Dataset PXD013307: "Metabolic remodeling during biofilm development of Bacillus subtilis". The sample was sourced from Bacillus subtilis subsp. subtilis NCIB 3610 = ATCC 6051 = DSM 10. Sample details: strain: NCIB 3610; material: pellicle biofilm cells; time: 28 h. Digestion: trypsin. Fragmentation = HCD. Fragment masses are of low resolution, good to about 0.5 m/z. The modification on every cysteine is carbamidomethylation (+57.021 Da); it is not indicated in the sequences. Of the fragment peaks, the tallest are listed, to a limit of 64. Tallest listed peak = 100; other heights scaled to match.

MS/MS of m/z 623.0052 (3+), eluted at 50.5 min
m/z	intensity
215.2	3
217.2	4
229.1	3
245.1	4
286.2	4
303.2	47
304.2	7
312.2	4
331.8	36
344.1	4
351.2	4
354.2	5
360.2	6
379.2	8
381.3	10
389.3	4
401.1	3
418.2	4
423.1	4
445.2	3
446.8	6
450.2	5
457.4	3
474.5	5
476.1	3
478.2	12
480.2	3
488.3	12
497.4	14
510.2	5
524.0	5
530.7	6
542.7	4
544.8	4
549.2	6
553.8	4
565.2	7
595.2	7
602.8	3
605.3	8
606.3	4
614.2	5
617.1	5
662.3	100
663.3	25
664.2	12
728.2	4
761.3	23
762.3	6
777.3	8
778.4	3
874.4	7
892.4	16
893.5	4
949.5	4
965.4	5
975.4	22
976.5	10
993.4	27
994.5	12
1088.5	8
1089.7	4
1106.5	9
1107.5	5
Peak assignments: 303.2: y2, 331.8: y5^2, 379.2: b4, 381.3: y6^2, 389.3: b8^2, 418.2: y3, 446.8: b9^2, 450.2: a5, 478.2: b5, 488.3: y8^2 or b10-H2O^2, 497.4: b10^2, 549.2: b6, 553.8: b11^2, 565.2: y4, 662.3: y5, 663.3: y5+i, 761.3: y6, 762.3: y6+i, 777.3: b8, 778.4: b8+i, 892.4: b9, 893.5: b9+i, 975.4: y8 or b10-H2O, 993.4: b10, 994.5: b10+i, 1088.5: b11-H2O, 1089.7: b11-H2O+i, 1106.5: b11, 1107.5: b11+i
Top candidate: GLAHVADLDTIVPFDKR
Confidence: 0.99
Modifications: none
Elemental formula: C84H135N23O25
Monoisotopic mass: 1865.9999 Da
Mass error: -3.3 ppm
Cleavages seen: 11 of 16
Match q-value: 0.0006
Protein's organism: Bacillus subtilis
Observed mass: 1865.994 Da
Cleavage: one end was not made by the enzyme